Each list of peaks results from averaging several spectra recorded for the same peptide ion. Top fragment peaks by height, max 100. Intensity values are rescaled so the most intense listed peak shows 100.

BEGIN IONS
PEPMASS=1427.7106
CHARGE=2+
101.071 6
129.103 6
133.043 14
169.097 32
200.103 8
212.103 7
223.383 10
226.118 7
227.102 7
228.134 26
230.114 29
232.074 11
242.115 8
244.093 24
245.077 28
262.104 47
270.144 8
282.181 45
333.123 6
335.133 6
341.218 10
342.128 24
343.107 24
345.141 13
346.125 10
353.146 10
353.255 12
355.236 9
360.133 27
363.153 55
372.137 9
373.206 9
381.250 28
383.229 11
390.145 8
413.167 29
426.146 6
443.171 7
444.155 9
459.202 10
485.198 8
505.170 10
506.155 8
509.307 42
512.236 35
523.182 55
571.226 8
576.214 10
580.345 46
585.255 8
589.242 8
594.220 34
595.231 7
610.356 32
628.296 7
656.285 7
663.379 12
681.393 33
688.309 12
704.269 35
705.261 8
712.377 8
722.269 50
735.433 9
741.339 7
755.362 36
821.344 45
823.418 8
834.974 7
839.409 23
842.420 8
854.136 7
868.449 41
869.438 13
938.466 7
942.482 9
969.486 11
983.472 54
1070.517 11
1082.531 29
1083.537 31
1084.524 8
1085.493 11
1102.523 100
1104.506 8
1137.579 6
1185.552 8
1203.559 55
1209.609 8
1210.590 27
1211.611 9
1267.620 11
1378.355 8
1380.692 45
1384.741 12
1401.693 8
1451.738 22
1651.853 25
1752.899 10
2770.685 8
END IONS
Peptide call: DKPEDAVLDVQGIATVTPAIVQAC[+57.0215]TQD, almost certain, 99%
Modified residues: carbamidomethylation on C24
Theoretical neutral mass: 2853.4066 Da
Share of listed intensity explained: 79%
Bond coverage: 18 of 26
Source protein: Acid stress chaperone HdeA (hdeA, P0AES9)
Order taken from the database: D1-D5, T15-V16, P18-I20, Q26-D27
Peak annotations: immonium Q = 101.071, immonium C(cam) = 133.043, internal-PA = 169.097, internal-QA = 200.103, internal-TQ-H2O = 212.103, b2-H2O = 226.118, b2-NH3 = 227.102, internal-VQ = 228.134, internal-TQ = 230.114, internal-AC[+57.0215] = 232.074, y2-H2O = 244.093, y2-NH3 = 245.077, y2 = 262.104, internal-TPA = 270.144, internal-PAI = 282.181, internal-AC[+57.0215]T = 333.123, internal-IVQ = 341.218, internal-PED = 342.128, y3-H2O = 345.141, y3-NH3 = 346.125, internal-QAC[+57.0215] = 360.133, y3 = 363.153, internal-C[+57.0215]TQ-H2O = 372.137, internal-ATVT = 373.206, internal-PAIV = 381.250, internal-TPAI = 383.229, internal-C[+57.0215]TQ = 390.145, internal-PEDA = 413.167, internal-VQAC[+57.0215] = 459.202, y4-H2O = 505.170, y4-NH3 = 506.155, internal-PAIVQ = 509.307, internal-PEDAV = 512.236, y4 = 523.182, y5-H2O = 576.214, internal-PAIVQA = 580.345, b5 = 585.255, y5 = 594.220, y5 isotope = 595.231, a6 = 628.296, b6 = 656.285, y6-H2O = 704.269, y6-NH3 = 705.261, y6 = 722.269, b7 = 755.362, y7 = 821.344, b8 = 868.449, b8 isotope = 869.438, b9 = 983.472, b10 = 1082.531, b10 isotope = 1083.537, y10-H2O = 1084.524, y10-NH3 = 1085.493, y10 = 1102.523, y11-H2O = 1185.552, y11 = 1203.559, b11 = 1210.590, b11 isotope = 1211.611, b12 = 1267.620, b13 = 1380.692, b14 = 1451.738, b16 = 1651.853, b17 = 1752.899

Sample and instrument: Sample: Escherichia coli. The method of fragmentation was HCD.